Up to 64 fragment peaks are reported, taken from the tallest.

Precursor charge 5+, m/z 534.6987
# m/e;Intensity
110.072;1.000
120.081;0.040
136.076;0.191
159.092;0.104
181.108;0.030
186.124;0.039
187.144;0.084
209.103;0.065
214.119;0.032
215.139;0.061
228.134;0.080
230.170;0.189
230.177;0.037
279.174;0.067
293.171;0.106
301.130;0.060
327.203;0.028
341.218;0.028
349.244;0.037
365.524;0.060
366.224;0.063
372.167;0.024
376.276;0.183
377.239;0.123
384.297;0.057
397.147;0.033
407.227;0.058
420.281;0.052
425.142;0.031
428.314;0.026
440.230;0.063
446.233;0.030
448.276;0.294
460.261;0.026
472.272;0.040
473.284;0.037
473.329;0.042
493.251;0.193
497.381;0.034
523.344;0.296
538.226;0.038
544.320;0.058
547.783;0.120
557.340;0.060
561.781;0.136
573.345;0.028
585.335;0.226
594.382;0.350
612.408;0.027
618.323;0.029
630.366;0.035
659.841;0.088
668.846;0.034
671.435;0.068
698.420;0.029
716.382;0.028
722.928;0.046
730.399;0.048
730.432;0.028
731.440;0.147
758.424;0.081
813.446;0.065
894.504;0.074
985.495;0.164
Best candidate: (tmt)-FAHIDGDHLTLLNVYHAFK(tmt)
Conf.: 99%
Modifications: a TMT 6/10/11-plex tag on the N-terminus and a TMT 6/10/11-plex tag on K19
Formula: C120[13C]8H191N29[15N]2O31
Bonds covered: 14 of 18
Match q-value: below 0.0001
Source protein: ATP-dependent RNA helicase DHX15 (DHX15, O43143)
Taxon: Homo sapiens
Precursor neutral mass: 2668.457 Da
Annotated peaks:
imm. H 110.072
y3 594.382
y2 523.344
b2 448.276
b3 585.335
b7^2 493.251
imm. Y 136.076
tag ion 230.170
y1 376.276
b7 985.495
y4 731.440
b8^2 561.781
b1 377.239
b3^2 293.171
b10-18^2 659.841
internal LT-28 187.144
internal LN 228.134
y5 894.504
b5 813.446
internal AH 209.103
y4^2 366.224
internal LT 215.139
internal YH 301.130
a3 557.340
b5^2 407.227
a2 420.281
imm. F 120.081
internal NV-28 186.124
a1 349.244
b10^2 668.846
internal NV 214.119
internal DGDH 425.142
internal AH-28 181.108
b10^3 446.233
b4 698.420
b9^2 618.323
internal LLN 341.218
internal LNV 327.203
b17^3 716.382
internal YHA 372.167

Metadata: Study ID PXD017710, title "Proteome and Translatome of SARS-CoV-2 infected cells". Species: Homo sapiens. Sample conditions: run type: fraction series; material: cells; fraction: 7. Cleavage enzyme: trypsin. Note that the data were acquired on Q Exactive HF with HCD fragmentation.